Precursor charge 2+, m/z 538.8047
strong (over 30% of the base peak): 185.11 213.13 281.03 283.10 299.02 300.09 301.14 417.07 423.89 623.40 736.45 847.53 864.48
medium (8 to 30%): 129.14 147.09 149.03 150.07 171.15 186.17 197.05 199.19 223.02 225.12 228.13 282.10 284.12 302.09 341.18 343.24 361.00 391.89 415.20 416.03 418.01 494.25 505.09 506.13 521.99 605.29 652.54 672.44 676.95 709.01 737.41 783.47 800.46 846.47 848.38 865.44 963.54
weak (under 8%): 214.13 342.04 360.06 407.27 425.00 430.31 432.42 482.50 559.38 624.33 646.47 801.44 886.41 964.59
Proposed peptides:
* IVQLESM(ox)LK (very high)
Molecular formula: C47H85N11O15S
Theoretical neutral mass: 1075.5947 Da
Error: +0.1 ppm
Explained intensity: 39%
Bonds covered: 7 of 8
From protein: Transcription elongation factor GreA (greA, B8I5W3)
Taxon: Ruminiclostridium cellulolyticum
Observed mass: 1075.595 Da
Assigned peaks: a2 185.11, y7 864.48, y6 736.45, y5 623.40, b2 213.13, b3 341.18, y7 M+1 865.44, b7-NH3 800.46, y4 494.25, y6 M+1 737.41, y8 963.54, y1-H2O 129.14, y7-H2O 846.47, y5-H2O 605.29, y1 147.09, y8^2+ 482.50, y5 M+1 624.33, b7-NH3 M+1 801.44, y3 407.27, y8 M+1 964.59

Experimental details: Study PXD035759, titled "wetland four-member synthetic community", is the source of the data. Conditions of this sample: organism: Ruminiclostridium cellulolyticum + Desulfovibrio vulgaris + Methanospirillum hungatei + Methanosaeta concilii; strain: H10 + Hildenborough + JF-1 + GP6; material: cells (quad-culture cell pellet); medium: modified VM medium with 10 g/L cellulose. Protein cleavage by trypsin. Acquisition details: instrument LTQ Orbitrap Elite, fragmentation HCD. MS2 resolution: low (0.5 m/z tolerance).